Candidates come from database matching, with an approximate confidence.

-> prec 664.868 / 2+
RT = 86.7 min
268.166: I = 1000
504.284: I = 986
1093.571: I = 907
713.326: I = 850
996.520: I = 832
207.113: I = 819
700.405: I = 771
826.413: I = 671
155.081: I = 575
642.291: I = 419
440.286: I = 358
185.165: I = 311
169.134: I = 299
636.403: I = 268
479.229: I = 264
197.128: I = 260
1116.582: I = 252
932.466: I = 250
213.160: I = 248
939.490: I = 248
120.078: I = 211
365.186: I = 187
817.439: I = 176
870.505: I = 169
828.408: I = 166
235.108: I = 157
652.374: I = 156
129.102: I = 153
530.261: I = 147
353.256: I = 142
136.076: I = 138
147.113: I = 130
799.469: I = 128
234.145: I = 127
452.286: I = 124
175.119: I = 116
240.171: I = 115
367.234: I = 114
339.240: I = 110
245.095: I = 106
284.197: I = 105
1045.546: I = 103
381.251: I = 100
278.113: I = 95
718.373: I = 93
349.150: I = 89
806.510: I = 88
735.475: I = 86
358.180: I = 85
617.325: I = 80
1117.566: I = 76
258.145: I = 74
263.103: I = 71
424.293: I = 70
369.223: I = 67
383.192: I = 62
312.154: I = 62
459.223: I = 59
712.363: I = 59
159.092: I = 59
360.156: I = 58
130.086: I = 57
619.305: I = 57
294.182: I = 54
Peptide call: FDPVAVPVPM(ox)IK
Match probability: 0.99
Alternative assignments: none in contention
Modified residues: oxidation on M10
Molecular formula: C63H101N13O16S
Theoretical neutral mass: 1327.7210 Da
Bonds covered: 7 of 11
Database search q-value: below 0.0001
From protein: Uncharacterized protein (g.23314, A0A1B6GYN9)
Residues: 126-137
Stretches of unproven order: F1-D2, P7-V8, P9-I11
Marked peaks: 147.113 -> y1 | 504.284 -> y4 | 700.405 -> y6 | 799.469 -> y7 | 870.505 -> y8 | 263.103 -> b2 | 360.156 -> b3 | 459.223 -> b4 | 530.261 -> b5 | 129.102 -> y1-H2O | 130.086 -> y1-NH3 | 440.286 -> y4-CH4SO | 636.403 -> y6-CH4SO | 735.475 -> y7-CH4SO | 806.510 -> y8-CH4SO | 245.095 -> b2-H2O | 235.108 -> a2
Probable second peptide in the scan: SFPGLLAYNMSK [z=2] - 234.145 -> y2 | 365.186 -> y3 | 479.229 -> y4 | 642.291 -> y5 | 713.326 -> y6 | 826.413 -> y7 | 939.490 -> y8 | 996.520 -> y9 | 1093.571 -> y10

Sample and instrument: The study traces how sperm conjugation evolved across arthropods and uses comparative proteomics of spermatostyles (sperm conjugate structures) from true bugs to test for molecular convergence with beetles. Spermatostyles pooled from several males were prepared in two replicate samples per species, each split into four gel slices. Protease used: trypsin. Note that the instrument was Orbitrap Fusion Lumos.